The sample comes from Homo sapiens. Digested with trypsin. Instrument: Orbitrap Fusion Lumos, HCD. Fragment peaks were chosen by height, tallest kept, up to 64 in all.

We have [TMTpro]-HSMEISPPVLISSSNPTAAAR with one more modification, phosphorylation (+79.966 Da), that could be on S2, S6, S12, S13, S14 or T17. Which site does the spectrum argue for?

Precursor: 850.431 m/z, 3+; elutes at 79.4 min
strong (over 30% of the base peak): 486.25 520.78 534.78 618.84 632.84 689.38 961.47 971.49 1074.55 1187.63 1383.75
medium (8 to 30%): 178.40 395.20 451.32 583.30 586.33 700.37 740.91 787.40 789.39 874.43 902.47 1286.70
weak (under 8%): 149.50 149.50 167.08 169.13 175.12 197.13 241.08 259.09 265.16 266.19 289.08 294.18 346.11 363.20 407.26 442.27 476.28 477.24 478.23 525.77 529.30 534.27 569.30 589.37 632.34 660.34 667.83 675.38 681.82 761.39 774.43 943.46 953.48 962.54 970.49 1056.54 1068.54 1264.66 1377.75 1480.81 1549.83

There is a fit between b4++ at 395.20, b4+ at 789.39 and b5+ at 902.47 and S6, and none between b4++ at 395.20, b4+ at 789.39 and b5+ at 902.47 and S2. A fit to y10+ at 961.47, y11+ at 1074.55 and y12+ at 1187.63 is obtained with S6 and not with S12. Putting the modification on S6 matches y10+ at 961.47, y11+ at 1074.55 and y12+ at 1187.63; putting it on S13 does not. S6 is the site: [TMTpro]-HSMEIS[Phospho]PPVLISSSNPTAAAR.

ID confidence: 99%
Ion assignments:
- y10+, 961.47
- b7-H3PO4++, 534.78
- b9-H3PO4++, 632.84
- y11+, 1074.55
- y12+, 1187.63
- b6-H3PO4+, 971.49
- b6-H3PO4++, 486.25
- b10-H3PO4++, 689.38
- y14+, 1383.75
- b8-H3PO4++, 583.30
- y15++, 740.91
- y9+, 874.43
- b4+, 789.39
- y6+, 586.33
- y8+, 787.40
- b4++, 395.20
- y13+, 1286.70
- b5+, 902.47
- y7+, 700.37
- y6-NH3+, 569.30
- b3+, 660.34
- y15+, 1480.81
- y1+, 175.12
- internal PPVL, 407.26
- b9++, 681.82
- b1+, 442.27
- b9-H3PO4+, 1264.66
- internal PPV, 294.18
- b2+, 529.30
- y11-H2O+, 1056.54
- b7-H3PO4+, 1068.54
- b10-H3PO4+, 1377.75
- b2++, 265.16
- a4+, 761.39
- y10-H2O+, 943.46
- y16-H3PO4+, 1549.83
- internal PV, 197.13
- internal PV-CO, 169.13